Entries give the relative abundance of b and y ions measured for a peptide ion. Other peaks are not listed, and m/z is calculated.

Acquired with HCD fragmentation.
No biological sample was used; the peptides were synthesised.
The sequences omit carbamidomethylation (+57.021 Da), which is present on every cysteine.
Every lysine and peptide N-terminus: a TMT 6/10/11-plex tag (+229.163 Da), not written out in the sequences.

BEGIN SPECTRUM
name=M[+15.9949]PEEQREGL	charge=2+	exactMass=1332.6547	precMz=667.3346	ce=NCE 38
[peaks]
132.102   0.11 <y1>;
189.123   0.15 <y2>;
318.166   0.04 <y3>;
377.206   0.65 <b1>;
474.258   0.09 <b2>;
479.235   0.07 <y8²⁺>;
508.755   0.10 <b6²⁺>;
573.277   0.03 <b7²⁺>;
601.787   0.01 <b8²⁺>;
602.326   0.83 <y5>;
731.368   0.25 <y6>;
732.344   0.22 <b4>;
860.411   0.08 <y7>;
957.464   1.00 <y8>
END SPECTRUM

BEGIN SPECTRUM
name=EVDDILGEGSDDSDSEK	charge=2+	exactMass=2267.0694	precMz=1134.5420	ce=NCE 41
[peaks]
359.213   0.49 <b1>;
376.276   0.21 <y1>;
458.281   0.11 <b2>;
505.318   0.05 <y2>;
573.308   0.32 <b3>;
592.350   0.15 <y3>;
688.335   1.00 <b4>;
707.377   0.02 <y4>;
794.409   0.05 <y5>;
801.419   0.10 <b5>;
909.436   0.02 <y6>;
914.503   0.03 <b6>;
971.525   0.02 <b7>;
1100.567   0.01 <b8>;
1168.517   0.02 <y9>;
1354.581   0.01 <y11>
END SPECTRUM

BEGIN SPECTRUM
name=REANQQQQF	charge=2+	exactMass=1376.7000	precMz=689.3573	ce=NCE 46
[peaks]
166.086   0.51 <y1>;
294.145   0.06 <y2>;
350.701   0.41 <b4²⁺>;
386.271   0.30 <b1>;
414.730   0.42 <b5²⁺>;
478.759   0.63 <b6²⁺>;
515.314   0.15 <b2>;
542.788   0.22 <b7²⁺>;
586.351   0.29 <b3>;
700.394   1.00 <b4>;
828.453   0.72 <b5>;
956.511   0.42 <b6>
END SPECTRUM

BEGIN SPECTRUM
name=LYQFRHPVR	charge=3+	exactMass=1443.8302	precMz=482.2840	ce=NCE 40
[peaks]
175.119   1.00 <y1>;
186.124   0.02 <y3²⁺>;
254.653   0.03 <y4²⁺>;
274.187   0.04 <y2>;
343.254   0.28 <b1>;
371.240   0.45 <y3>;
406.238   0.02 <y6²⁺>;
469.276   0.32 <b5²⁺>;
470.267   0.06 <y7²⁺>;
506.318   0.29 <b2>;
508.299   0.32 <y4>;
537.806   0.13 <b6²⁺>;
551.799   0.05 <y8²⁺>;
586.332   0.03 <b7²⁺>;
634.376   0.22 <b3>;
635.867   0.05 <b8²⁺>;
781.445   0.11 <b4>;
937.546   0.04 <b5>
END SPECTRUM

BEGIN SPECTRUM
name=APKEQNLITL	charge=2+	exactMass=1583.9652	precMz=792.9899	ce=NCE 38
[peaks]
132.102   0.01 <y1>;
233.150   0.08 <y2>;
301.207   0.26 <b1>;
506.813   0.13 <b5²⁺>;
563.835   1.00 <b6²⁺>;
620.377   0.73 <b7²⁺>;
676.919   0.22 <b8²⁺>;
727.443   0.06 <b9²⁺>;
884.561   0.01 <b4>;
1126.662   0.03 <b6>;
1239.746   0.01 <b7>;
1284.772   0.02 <y9>
END SPECTRUM

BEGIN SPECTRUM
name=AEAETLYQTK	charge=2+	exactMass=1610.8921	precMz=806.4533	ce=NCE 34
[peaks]
301.207   0.62 <b1>;
376.276   0.84 <y1>;
430.250   1.00 <b2>;
477.323   0.86 <y2>;
501.287   0.44 <b3>;
605.382   0.68 <y3>;
630.330   0.78 <b4>;
731.377   0.75 <b5>;
768.445   0.84 <y4>;
844.461   0.84 <b6>;
881.529   0.36 <y5>;
982.577   0.44 <y6>;
1007.525   0.47 <b7>;
1111.620   0.21 <y7>;
1135.583   0.33 <b8>;
1182.657   0.34 <y8>;
1236.631   0.14 <b9>;
1311.699   0.26 <y9>
END SPECTRUM

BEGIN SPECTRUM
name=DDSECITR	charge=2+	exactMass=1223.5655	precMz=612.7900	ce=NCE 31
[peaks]
175.119   0.71 <y1>;
276.167   0.12 <y2>;
345.197   0.32 <b1>;
389.251   0.04 <y3>;
460.224   0.86 <b2>;
547.256   0.08 <b3>;
549.281   0.46 <y4>;
676.299   0.59 <b4>;
678.324   0.05 <y5>;
765.356   1.00 <y6>;
836.329   0.74 <b5>;
880.383   0.40 <y7>;
949.413   0.58 <b6>;
1050.461   0.35 <b7>
END SPECTRUM

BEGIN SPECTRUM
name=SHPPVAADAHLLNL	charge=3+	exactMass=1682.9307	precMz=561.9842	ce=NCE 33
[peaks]
132.102   0.02 <y1>;
227.634   0.03 <b2²⁺>;
246.145   0.10 <y2>;
276.161   0.09 <b3²⁺>;
317.202   0.12 <b1>;
324.687   0.02 <b4²⁺>;
359.229   0.02 <y3>;
374.221   0.18 <b5²⁺>;
409.740   0.09 <b6²⁺>;
445.258   0.05 <b7²⁺>;
454.261   1.00 <b2>;
502.772   0.37 <b8²⁺>;
538.290   0.57 <b9²⁺>;
567.319   0.01 <y11²⁺>;
606.820   0.26 <b10²⁺>;
609.372   0.02 <y5>;
615.846   0.09 <y12²⁺>;
663.362   0.05 <b11²⁺>;
680.409   0.02 <y6>;
719.904   0.01 <b12²⁺>;
866.473   0.01 <y8>;
937.510   0.03 <y9>;
1004.536   0.02 <b8>;
1036.579   0.01 <y10>;
1075.573   0.07 <b9>;
1133.631   0.02 <y11>
END SPECTRUM

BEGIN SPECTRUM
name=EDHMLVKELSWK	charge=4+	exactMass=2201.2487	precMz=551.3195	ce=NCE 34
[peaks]
306.153   1.00 <b3²⁺>;
371.673   0.82 <b4²⁺>;
376.276   0.45 <y1>;
428.215   0.45 <b5²⁺>;
437.921   0.45 <b7³⁺>;
474.240   0.36 <b2>;
477.749   0.09 <b6²⁺>;
480.936   0.64 <b8³⁺>;
518.630   0.09 <b9³⁺>;
562.355   0.36 <y2>;
611.299   0.91 <b3>;
624.889   0.55 <y6²⁺>;
649.387   0.73 <y3>;
674.424   0.73 <y7²⁺>;
730.966   0.64 <y8²⁺>;
742.339   0.09 <b4>;
762.471   0.09 <y4>;
796.486   0.09 <y9²⁺>;
891.514   0.09 <y5>
END SPECTRUM

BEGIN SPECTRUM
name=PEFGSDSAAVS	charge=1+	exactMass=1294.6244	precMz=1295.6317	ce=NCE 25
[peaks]
456.266   0.20 <b2>;
603.334   0.19 <b3>;
660.355   0.09 <b4>;
747.387   0.09 <b5>;
840.373   0.01 <y9>;
862.414   0.74 <b6>;
949.446   0.16 <b7>;
1020.484   0.34 <b8>;
1091.521   0.58 <b9>;
1190.589   1.00 <b10>
END SPECTRUM

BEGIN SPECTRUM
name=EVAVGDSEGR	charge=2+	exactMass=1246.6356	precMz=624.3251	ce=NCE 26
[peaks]
175.119   0.14 <y1>;
232.140   0.46 <y2>;
359.213   0.21 <b1>;
448.215   1.00 <y4>;
458.281   0.13 <b2>;
529.318   0.14 <b3>;
620.263   0.11 <y6>;
628.387   0.19 <b4>;
685.408   0.03 <b5>;
719.332   0.07 <y7>;
790.369   0.15 <y8>;
800.435   0.95 <b6>;
887.467   0.05 <b7>;
889.437   0.20 <y9>;
1016.510   0.46 <b8>;
1073.531   0.11 <b9>
END SPECTRUM

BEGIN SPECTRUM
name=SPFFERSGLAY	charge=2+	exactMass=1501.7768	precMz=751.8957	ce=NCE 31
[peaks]
182.081   0.12 <y1>;
253.118   0.11 <y2>;
317.202   0.93 <b1>;
414.255   0.01 <b2>;
497.271   0.19 <b6²⁺>;
540.787   0.05 <b7²⁺>;
561.323   0.16 <b3>;
569.298   0.06 <b8²⁺>;
593.798   0.05 <y10²⁺>;
625.840   0.20 <b9²⁺>;
661.359   0.45 <b10²⁺>;
666.357   0.24 <y6>;
708.392   0.17 <b4>;
795.400   0.05 <y7>;
837.434   0.19 <b5>;
942.468   0.09 <y8>;
993.536   0.01 <b6>;
1089.536   0.07 <y9>;
1186.589   1.00 <y10>;
1250.673   0.01 <b9>;
1321.710   0.02 <b10>
END SPECTRUM

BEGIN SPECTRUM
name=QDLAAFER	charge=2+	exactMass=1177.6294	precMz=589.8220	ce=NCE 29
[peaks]
175.119   1.00 <y1>;
358.229   0.24 <b1>;
451.230   0.07 <y3>;
473.256   0.98 <b2>;
522.267   0.04 <y4>;
586.340   0.21 <b3>;
593.304   0.12 <y5>;
657.377   0.35 <b4>;
706.388   0.98 <y6>;
728.414   0.72 <b5>;
821.415   0.27 <y7>;
875.482   0.42 <b6>;
1004.525   0.71 <b7>
END SPECTRUM

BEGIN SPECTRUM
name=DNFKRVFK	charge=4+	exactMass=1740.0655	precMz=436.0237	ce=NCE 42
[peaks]
345.197   0.74 <b1>;
373.894   0.10 <b5³⁺>;
376.276   1.00 <y1>;
389.760   0.06 <y4²⁺>;
428.285   0.04 <y6³⁺>;
455.940   0.03 <b7³⁺>;
459.240   0.85 <b2>;
466.299   0.28 <y7³⁺>;
482.287   0.42 <b4²⁺>;
523.344   0.95 <y2>;
606.308   0.18 <b3>;
622.413   0.35 <y3>
END SPECTRUM